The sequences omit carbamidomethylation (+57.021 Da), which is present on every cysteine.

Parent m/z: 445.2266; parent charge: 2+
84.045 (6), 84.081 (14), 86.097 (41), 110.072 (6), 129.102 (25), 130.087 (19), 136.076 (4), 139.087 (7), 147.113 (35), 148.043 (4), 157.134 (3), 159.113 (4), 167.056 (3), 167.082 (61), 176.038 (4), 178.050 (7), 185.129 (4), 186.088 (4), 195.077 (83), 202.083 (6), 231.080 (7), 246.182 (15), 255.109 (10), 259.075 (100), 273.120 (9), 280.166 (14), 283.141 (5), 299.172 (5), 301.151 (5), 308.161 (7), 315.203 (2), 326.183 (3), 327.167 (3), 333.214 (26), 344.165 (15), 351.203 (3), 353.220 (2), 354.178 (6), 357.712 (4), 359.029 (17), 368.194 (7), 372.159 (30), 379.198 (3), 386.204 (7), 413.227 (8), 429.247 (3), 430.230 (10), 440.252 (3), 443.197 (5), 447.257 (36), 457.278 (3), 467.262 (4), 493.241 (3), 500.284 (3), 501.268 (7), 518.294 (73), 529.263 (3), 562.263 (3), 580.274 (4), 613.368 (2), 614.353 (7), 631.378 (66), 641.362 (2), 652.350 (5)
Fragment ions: 84.045 [a1]; 84.081 [immonium K-NH3]; 86.097 [immonium L/I]; 129.102 [y1-H2O]; 130.087 [y1-NH3]; 147.113 [y1]; 157.134 [internal LA-CO]; 185.129 [internal LA]; 186.088 [internal AN]; 195.077 [b2-CH4SO]; 202.083 [internal NS]; 231.080 [a2]; 246.182 [y2]; 255.109 [internal ANS-H2O]; 259.075 [b2]; 273.120 [internal ANS]; 283.141 [internal NSV-H2O]; 299.172 [internal LAN]; 301.151 [internal NSV]; 308.161 [b3-CH4SO]; 315.203 [y3-H2O]; 333.214 [y3]; 344.165 [a3]; 372.159 [b3]; 379.198 [b4-CH4SO]; 386.204 [internal LANS]; 413.227 [precursor-CH4SO++]; 429.247 [y4-H2O]; 430.230 [y4-NH3]; 443.197 [b4]; 447.257 [y4]; 493.241 [b5-CH4SO]; 500.284 [y5-H2O]; 501.268 [y5-NH3]; 518.294 [y5]; 580.274 [b6-CH4SO]; 613.368 [y6-H2O]; 614.353 [y6-NH3]; 631.378 [y6]
Leading candidate: (pyro)-EM(ox)LANSVK 99%
Calculated monoisotopic mass: 888.4375 Da
Precursor mass error: +1.3 ppm
Source protein: Outer surface protein C (ospC, Q44977)
Organism: Borreliella burgdorferi
Observed mass: 888.439 Da

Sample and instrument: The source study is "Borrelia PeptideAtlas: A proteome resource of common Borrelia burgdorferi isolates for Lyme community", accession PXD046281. Derived from Borreliella burgdorferi. Conditions of this sample: run type: fraction series; strain: B31-5A4; extract: total proteome, high pH reversed-phase fractionation; fraction: fraction 9.